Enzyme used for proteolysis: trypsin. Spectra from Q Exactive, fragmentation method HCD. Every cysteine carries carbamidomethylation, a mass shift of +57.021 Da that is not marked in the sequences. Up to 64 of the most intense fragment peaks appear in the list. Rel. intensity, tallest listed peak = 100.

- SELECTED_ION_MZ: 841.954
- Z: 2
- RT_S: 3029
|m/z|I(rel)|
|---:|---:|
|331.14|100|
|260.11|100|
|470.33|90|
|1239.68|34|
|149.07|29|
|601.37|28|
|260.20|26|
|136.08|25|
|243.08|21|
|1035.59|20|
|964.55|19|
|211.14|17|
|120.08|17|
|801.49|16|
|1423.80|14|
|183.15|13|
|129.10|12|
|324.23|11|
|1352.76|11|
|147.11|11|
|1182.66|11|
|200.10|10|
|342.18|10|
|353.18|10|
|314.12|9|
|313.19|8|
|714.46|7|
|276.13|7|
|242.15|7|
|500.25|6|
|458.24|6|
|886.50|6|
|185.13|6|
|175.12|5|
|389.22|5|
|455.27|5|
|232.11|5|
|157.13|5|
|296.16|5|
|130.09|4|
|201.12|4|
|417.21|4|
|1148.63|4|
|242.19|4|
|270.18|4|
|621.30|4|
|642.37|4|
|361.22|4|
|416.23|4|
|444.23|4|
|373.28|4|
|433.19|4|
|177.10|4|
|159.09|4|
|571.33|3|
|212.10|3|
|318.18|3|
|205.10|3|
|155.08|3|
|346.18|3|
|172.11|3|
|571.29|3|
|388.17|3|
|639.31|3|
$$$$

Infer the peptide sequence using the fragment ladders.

The precursor's neutral mass is 1681.893 Da, given m/z 841.954 and charge 2+.

y ladder from the C-terminus, baseline water + proton = 19.018:
y1 147.11: +128.09 = K
y2 260.20: +113.09 = L/I
y3 373.28: +113.08 = L/I
y4 470.33: +97.05 = P
y5 601.37: +131.04 = M
y6 714.46: +113.09 = L/I
y7 801.49: +87.03 = S
y8 964.55: +163.06 = Y
y9 1035.59: +71.04 = A
y10 1182.66: +147.07 = F
y11 1239.68: +57.02 = G
y12 1352.76: +113.08 = L/I
y13 1423.80: +71.04 = A
Delta (MH+ - last y): 259.10 = maybe C(+57.02) + V, or M + Q; order not shown

b series, read from the N-terminus, beginning at a proton (1.007):
b2 260.11: +259.10 = maybe C(+57.02) + V, or M + Q; order not shown
b3 331.14: +71.03 = A
b4 444.23: +113.09 = L/I

Together the steps give <259.10>ALGFAYSLMPLLK, with each open stretch written as its mass. Read L as L or I.

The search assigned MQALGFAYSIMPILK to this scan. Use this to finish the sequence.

- MQ: calculated 259.099, observed 259.10
Peptide mass: 1681.894 Da (calculated).

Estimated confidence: 99%
Peaks accounted for:
147.11	y1
260.20	y2
373.28	y3
470.33	y4
601.37	y5
714.46	y6
801.49	y7
964.55	y8
1035.59	y9
1182.66	y10
1239.68	y11
1352.76	y12
1423.80	y13
260.11	b2
331.14	b3
444.23	b4
129.10	y1-H2O
130.09	y1-NH3
242.19	y2-H2O
243.08	b2-NH3
314.12	b3-NH3
232.11	a2
416.23	a4
157.13	internal AL-CO
172.11	internal QA-CO
177.10	internal GF-CO
183.15	internal PI-CO
185.13	internal AL
200.10	internal QA
201.12	internal SI
205.10	internal GF
211.14	internal PI
242.15	internal ALG
276.13	internal GFA
313.19	internal QAL
318.18	internal LGF
324.23	internal PIL
342.18	internal IMP
389.22	internal ALGF
455.27	internal IMPI
120.08	imm. F
136.08	imm. Y